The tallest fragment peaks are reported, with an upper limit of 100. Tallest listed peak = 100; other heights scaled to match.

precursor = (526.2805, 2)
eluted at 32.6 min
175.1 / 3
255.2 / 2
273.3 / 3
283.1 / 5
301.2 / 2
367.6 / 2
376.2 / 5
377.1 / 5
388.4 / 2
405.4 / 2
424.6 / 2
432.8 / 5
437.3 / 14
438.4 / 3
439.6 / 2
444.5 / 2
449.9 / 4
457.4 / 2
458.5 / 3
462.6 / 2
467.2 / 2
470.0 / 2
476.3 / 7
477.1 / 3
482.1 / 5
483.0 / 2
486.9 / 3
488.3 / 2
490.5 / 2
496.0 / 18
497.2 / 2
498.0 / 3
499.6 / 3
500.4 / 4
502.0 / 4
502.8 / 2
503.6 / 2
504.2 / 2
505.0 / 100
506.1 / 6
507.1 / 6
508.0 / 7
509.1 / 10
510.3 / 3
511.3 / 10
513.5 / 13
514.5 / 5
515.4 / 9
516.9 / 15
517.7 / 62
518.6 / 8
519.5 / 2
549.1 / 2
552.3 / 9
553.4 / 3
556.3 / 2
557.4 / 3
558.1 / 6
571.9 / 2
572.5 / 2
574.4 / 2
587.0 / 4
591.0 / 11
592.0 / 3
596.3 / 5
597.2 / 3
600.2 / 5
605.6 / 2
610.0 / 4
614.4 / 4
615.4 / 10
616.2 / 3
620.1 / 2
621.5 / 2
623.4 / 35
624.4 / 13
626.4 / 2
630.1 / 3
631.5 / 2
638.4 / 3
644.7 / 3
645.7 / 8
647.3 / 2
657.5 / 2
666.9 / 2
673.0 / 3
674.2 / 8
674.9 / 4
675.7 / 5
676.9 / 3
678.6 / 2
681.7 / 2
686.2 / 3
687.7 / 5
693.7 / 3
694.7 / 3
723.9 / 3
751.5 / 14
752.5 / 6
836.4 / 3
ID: [+43.0058]-GSLKADYVR (likely)
Interpreted peaks: parent-H2O++ (517.7) | y5 (623.4) | y3 (437.3) | y6 (751.5) | y5 isotope (624.4) | b6 (615.4) | y4 (552.3) | y6 isotope (752.5) | b3-H2O (283.1) | b5 (500.4) | y3 isotope (438.4) | b6 isotope (616.2) | y1 (175.1) | a3 (273.3) | y4 isotope (553.4) | b3 (301.2)

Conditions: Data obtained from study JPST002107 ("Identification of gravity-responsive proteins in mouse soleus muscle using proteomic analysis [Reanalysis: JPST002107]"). Organism(s): Mus musculus. Experimental condition: strain: C57BL/6J; material: soleus muscle; treatment: hindlimb unloading. Protease: trypsin. MS used: LTQ Orbitrap Elite. Fragment m/z values are accurate only to about 0.5.